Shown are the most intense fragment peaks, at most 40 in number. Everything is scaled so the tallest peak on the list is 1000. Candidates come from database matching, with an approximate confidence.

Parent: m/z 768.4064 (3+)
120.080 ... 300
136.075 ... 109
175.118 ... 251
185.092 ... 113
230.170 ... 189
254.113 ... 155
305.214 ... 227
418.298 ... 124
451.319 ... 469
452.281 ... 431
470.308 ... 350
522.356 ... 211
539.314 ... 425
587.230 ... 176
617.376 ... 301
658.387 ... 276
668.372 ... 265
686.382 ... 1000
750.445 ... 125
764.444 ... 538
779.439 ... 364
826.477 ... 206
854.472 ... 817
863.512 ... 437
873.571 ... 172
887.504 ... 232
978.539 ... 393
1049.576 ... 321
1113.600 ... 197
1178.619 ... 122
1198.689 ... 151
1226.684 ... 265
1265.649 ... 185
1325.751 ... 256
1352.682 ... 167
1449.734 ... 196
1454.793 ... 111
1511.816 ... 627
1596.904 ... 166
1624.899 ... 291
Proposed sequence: (+304.21)-FSFPAPSSEADVFFPVVR (confidence 0.99)
Elemental formula: C104[13C]7H160N22[15N]2O29; Monoisotopic mass: 2302.1959 Da; Matched intensity: 64%; Cleavages seen: 14 of 17; Protein's organism: Mus musculus; Residues the ladder does not order: P4-A5, P15-V17
Labelled peaks: 120.080: imm. F, 175.118: y1, 185.092: internal PS, 305.214: cleaved tag, 452.281: b1, 470.308: y4, 539.314: b2, 587.230: internal PSSEAD, 617.376: y5, 658.387: a3, 668.372: b3-18, 686.382: b3, 764.444: y6, 826.477: a5, 854.472: b5, 863.512: y7, 978.539: y8, 1049.576: y9, 1178.619: y10, 1265.649: y11, 1352.682: y12, 1449.734: y13

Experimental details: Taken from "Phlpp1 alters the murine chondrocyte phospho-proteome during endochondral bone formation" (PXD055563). This sample is of Mus musculus origin. The sample: material: chondrocytes; extract: total protein (unenriched); fraction: 02. The proteins had been digested by trypsin. Measurements were performed with Orbitrap Fusion Lumos as the instrument.